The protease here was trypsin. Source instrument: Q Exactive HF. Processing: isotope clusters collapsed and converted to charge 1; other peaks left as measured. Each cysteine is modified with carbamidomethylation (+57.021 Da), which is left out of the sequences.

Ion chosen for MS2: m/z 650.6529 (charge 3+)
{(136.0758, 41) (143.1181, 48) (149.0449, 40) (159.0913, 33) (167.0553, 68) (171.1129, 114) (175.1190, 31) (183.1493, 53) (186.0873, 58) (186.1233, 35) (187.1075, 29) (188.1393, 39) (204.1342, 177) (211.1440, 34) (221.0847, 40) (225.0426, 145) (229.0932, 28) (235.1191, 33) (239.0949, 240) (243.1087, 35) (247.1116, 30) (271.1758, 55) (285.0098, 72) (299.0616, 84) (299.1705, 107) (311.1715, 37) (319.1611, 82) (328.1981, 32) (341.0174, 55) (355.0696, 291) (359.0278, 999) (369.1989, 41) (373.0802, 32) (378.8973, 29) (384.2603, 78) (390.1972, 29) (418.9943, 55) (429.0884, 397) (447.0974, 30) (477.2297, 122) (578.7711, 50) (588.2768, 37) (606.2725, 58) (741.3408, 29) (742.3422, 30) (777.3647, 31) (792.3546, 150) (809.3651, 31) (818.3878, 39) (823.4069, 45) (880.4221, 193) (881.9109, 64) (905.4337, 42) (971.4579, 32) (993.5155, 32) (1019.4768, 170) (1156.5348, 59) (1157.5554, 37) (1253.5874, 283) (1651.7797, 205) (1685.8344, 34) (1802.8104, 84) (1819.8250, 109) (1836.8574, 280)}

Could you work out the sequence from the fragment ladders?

The neutral mass is 1948.937 Da for the 3+ precursor at m/z 650.6529.

y ions: C-terminus first, starting mass water plus a proton (19.018):
y2 204.1342: +185.1164 = a gap (could be G + K, in either order)
y3 319.1611: +115.0269 = D
y4 390.1972: +71.0361 = A
y5 477.2297: +87.0325 = S
y6 606.2725: +129.0428 = E
y7 792.3546: +186.0821 = W
y8 905.4337: +113.0791 = L/I
y9 1019.4768: +114.0431 = N
y10 1156.5348: +137.0580 = H
y11 1253.5874: +97.0526 = P
y 1651.7797: +398.1923 = a gap that this step does not resolve
y 1836.8574: +185.0777 = a gap (could be A + N, or G + Q, in either order)
Mass difference, last y ion to MH+: 113.09 = L/I

The b ions, taken from the N-terminus, build up from a proton (1.007):
b2 171.1129: +170.1056 = a gap (could be A + V, or G + L/I, in either order)
b3 299.1705: +128.0576 = Q

b 171.1129 plus y 1836.8574 differs from the neutral mass plus two protons by 57.02 = G

Reading, N- to C-terminus: LGQ[gap 398.1923]PHNLWESAD[gap 185.1164] (unresolved stretches are given as masses). Any L could be I.

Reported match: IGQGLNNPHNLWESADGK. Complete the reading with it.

398.1923 Da is GLNN, whose residues add up to 398.191.
185.1164 Da is GK, whose residues add up to 185.116.
The peptide's calculated mass is 1948.939 Da.

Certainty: secure
Peak assignments:
m/z 143.1181: a2
m/z 159.0913: imm W
m/z 171.1129: b2
m/z 186.1233: y2-18
m/z 187.1075: y2-17
m/z 204.1342: y2
m/z 243.1087: internal-GQG
m/z 271.1758: a3
m/z 299.1705: b3
m/z 319.1611: y3
m/z 390.1972: y4
m/z 477.2297: y5
m/z 578.7711: y10(2+)
m/z 606.2725: y6
m/z 741.3408: y13(2+)
m/z 777.3647: internal-PHNLWE
m/z 792.3546: y7
m/z 881.9109: y16-17(2+)
m/z 905.4337: y8
m/z 1019.4768: y9
m/z 1156.5348: y10
m/z 1253.5874: y11
m/z 1651.7797: y15
m/z 1819.8250: y17-17
m/z 1836.8574: y17